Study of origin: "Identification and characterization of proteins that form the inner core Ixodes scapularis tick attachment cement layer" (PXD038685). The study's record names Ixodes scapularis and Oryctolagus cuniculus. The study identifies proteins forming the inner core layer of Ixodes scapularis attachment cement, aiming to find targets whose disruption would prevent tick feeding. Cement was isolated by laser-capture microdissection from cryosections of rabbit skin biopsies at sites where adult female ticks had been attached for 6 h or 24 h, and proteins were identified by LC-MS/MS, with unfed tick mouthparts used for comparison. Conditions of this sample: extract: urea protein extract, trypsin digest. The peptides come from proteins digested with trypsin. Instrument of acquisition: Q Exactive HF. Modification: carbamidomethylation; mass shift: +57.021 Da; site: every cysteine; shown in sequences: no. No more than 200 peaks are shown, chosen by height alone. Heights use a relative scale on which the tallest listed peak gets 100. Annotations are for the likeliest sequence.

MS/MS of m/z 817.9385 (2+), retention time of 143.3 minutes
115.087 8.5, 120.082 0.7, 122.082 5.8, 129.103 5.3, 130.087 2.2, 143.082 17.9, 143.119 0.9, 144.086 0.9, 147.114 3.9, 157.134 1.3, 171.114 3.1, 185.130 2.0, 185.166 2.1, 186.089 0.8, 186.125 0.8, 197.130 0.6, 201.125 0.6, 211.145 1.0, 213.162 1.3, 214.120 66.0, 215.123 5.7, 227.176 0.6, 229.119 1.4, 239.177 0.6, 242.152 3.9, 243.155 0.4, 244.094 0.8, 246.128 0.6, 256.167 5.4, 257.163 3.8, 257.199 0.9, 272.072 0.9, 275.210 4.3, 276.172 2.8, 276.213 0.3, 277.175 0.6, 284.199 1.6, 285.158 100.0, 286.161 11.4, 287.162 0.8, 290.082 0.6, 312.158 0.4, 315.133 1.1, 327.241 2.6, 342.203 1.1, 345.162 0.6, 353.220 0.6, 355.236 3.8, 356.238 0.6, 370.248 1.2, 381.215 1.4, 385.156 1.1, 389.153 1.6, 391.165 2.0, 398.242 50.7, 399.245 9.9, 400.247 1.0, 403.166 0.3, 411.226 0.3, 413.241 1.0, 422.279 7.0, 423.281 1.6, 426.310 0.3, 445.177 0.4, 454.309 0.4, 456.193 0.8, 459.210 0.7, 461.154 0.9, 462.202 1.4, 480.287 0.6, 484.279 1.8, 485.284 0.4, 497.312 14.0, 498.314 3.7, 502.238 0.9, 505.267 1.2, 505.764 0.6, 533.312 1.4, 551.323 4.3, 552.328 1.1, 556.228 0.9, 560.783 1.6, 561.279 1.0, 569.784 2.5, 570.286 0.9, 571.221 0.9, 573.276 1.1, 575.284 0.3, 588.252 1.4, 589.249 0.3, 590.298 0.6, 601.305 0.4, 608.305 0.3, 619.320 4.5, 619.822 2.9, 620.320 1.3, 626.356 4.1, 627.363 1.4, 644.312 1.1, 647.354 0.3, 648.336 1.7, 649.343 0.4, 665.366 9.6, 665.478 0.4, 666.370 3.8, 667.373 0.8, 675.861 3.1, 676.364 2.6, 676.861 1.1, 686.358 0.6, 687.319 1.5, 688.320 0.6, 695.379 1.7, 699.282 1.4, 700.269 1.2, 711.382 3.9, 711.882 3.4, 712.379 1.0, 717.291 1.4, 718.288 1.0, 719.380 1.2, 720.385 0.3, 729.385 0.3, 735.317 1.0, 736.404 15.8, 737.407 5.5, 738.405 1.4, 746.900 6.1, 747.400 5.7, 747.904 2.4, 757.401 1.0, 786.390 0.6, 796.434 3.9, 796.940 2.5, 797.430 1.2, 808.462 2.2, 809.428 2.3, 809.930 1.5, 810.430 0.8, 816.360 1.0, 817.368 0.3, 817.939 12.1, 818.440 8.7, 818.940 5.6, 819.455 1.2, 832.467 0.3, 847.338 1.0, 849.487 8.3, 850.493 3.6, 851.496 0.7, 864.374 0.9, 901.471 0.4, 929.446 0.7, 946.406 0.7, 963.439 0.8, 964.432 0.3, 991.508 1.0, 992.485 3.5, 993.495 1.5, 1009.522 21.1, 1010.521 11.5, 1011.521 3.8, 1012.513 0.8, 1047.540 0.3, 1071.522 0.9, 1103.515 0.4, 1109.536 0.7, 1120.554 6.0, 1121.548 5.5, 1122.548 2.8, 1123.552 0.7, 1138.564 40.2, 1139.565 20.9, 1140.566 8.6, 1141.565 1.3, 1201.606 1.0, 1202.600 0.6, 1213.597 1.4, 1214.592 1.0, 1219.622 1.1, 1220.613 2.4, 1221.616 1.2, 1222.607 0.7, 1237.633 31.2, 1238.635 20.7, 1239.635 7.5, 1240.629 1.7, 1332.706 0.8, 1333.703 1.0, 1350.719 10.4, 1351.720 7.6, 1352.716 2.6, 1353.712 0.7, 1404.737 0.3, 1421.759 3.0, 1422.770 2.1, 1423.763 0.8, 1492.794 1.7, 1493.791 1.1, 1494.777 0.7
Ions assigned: y1 (147.11), y2 (275.21), y3 (422.28), y4 (551.32), y5 (665.37), y6 (736.40), y7 (849.49), y8 (1009.52), y8++ (505.27), y9 (1138.56), y9++ (569.78), y10 (1237.63), y10++ (619.32), y11 (1350.72), y11++ (675.86), y12 (1421.76), y12++ (711.38), y13 (1492.79), y13++ (746.90), b1 (143.08), b2 (214.12), b3 (285.16), b4 (398.24), b5 (497.31), b6 (626.36), b7 (786.39), b11 (1213.60), y1-H2O (129.10), y1-NH3 (130.09), y2-H2O (257.20), y4-H2O (533.31), y5-H2O (647.35), y5-NH3 (648.34), y6-NH3 (719.38), y7-NH3 (832.47), y8-H2O (991.51), y8-NH3 (992.49), y9-H2O (1120.55), y9-H2O++ (560.78), y10-H2O (1219.62), y10-NH3 (1220.61), y11-H2O (1332.71), y11-NH3 (1333.70), y12-NH3 (1404.74), a1 (115.09), a2 (186.13), a3 (257.16), a4 (370.25), prec-NH3++ (809.43), prec++ (817.94), internal AL-CO (157.13), internal AL (185.13), internal LV-CO (185.17), internal AN (186.09), internal VE-CO (201.13), internal LV (213.16), internal VE (229.12), internal NE (244.09), internal AAL (256.17), internal EC-H2O (272.07), internal FK (276.17), internal ALV (284.20), internal EC (290.08), internal ANE (315.13), internal LVE (342.20), internal CIA (345.16), internal AALV (355.24), internal ECI-H2O (385.16), internal VEC (389.15), internal NEF (391.17), internal ECI (403.17), internal ALVE (413.24), internal ANEF (462.20), internal LVEC (502.24), imm. F (120.08), b1 isotope (144.09), b2 isotope (215.12), y2 isotope (276.21), internal FK isotope (277.18), b3 isotope (286.16), b3 2nd isotope (287.16), internal AALV isotope (356.24), b4 isotope (399.25), b4 2nd isotope (400.25), y3 isotope (423.28), b5 isotope (498.31), y8++ isotope (505.76), y4 isotope (552.33), y9-H2O++ isotope (561.28), y9++ isotope (570.29), y10++ isotope (619.82), y10++ 2nd isotope (620.32), b6 isotope (627.36), y5-NH3 isotope (649.34), y5 isotope (666.37), y5 2nd isotope (667.37), y11++ isotope (676.36), y11++ 2nd isotope (676.86), y12++ isotope (711.88), y12++ 2nd isotope (712.38), y6-NH3 isotope (720.39), y6 isotope (737.41), y6 2nd isotope (738.41), y13++ isotope (747.40), y13++ 2nd isotope (747.90), prec-NH3++ isotope (809.93), prec-NH3++ 2nd isotope (810.43), prec++ isotope (818.44), prec++ 2nd isotope (818.94), y7 isotope (850.49), y7 2nd isotope (851.50), y8-NH3 isotope (993.50), y8 isotope (1010.52), y8 2nd isotope (1011.52), y9-H2O isotope (1121.55), y9-H2O 2nd isotope (1122.55), y9-H2O 3rd isotope (1123.55), y9 isotope (1139.57), y9 2nd isotope (1140.57), y9 3rd isotope (1141.57), b11 isotope (1214.59), y10-NH3 isotope (1221.62), y10 isotope (1238.64), y10 2nd isotope (1239.64), y10 3rd isotope (1240.63), y11 isotope (1351.72), y11 2nd isotope (1352.72), y11 3rd isotope (1353.71), y12 isotope (1422.77), y12 2nd isotope (1423.76), y13 isotope (1493.79)
First choice: (+43.01)-VAALVECIANEFKK
Confidence in the match: 0.90
Mods: carbamylation on the N-terminus
Elemental formula: C72H119N19O22S
Calculated monoisotopic mass: 1633.8498 Da
Error: +7.7 ppm
Explained intensity: 91%
Bonds covered: 13 of 13
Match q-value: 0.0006
Protein match: Putative conserved plasma membrane protein (A0A4D5RN48)
Location: 126-139
Species: Ixodes scapularis
Observed mass: 1633.862 Da